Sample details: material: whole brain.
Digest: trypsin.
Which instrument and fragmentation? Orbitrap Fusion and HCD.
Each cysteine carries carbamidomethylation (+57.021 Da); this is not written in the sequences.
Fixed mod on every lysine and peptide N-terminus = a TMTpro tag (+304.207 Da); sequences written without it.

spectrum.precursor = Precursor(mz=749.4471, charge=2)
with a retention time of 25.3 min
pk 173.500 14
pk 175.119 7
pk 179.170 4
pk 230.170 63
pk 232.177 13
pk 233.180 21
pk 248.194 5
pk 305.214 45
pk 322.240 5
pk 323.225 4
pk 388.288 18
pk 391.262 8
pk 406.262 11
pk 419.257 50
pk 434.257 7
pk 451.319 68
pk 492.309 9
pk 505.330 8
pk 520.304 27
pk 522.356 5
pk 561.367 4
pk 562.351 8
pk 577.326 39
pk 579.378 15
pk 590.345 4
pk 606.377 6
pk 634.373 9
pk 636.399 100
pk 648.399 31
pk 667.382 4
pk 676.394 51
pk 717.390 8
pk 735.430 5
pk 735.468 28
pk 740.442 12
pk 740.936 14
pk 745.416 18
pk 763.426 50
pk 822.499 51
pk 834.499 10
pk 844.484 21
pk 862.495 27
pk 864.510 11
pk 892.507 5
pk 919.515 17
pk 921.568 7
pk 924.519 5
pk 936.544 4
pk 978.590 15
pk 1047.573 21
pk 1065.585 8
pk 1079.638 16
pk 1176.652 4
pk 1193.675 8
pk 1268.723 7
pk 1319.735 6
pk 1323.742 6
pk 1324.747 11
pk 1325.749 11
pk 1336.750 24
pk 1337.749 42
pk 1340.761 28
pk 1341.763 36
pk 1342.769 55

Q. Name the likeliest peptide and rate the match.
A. NTGVSVGQK
Conf.: almost certain, 99%

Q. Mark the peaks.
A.
305.21 → intact tag
391.26 → a1
419.26 → b1
451.32 → y1
492.31 → a2
520.30 → b2
561.37 → y2-H2O
562.35 → y2-NH3
577.33 → b3
579.38 → y2
636.40 → y3
648.40 → a4
676.39 → b4
735.43 → a5
735.47 → y4
740.44 → parent-H2O(2+)
740.94 → parent-NH3(2+)
745.42 → b5-H2O
763.43 → b5
822.50 → y5
834.50 → a6
844.48 → b6-H2O
862.50 → b6
919.52 → b7
921.57 → y6
978.59 → y7
1047.57 → b8
1079.64 → y8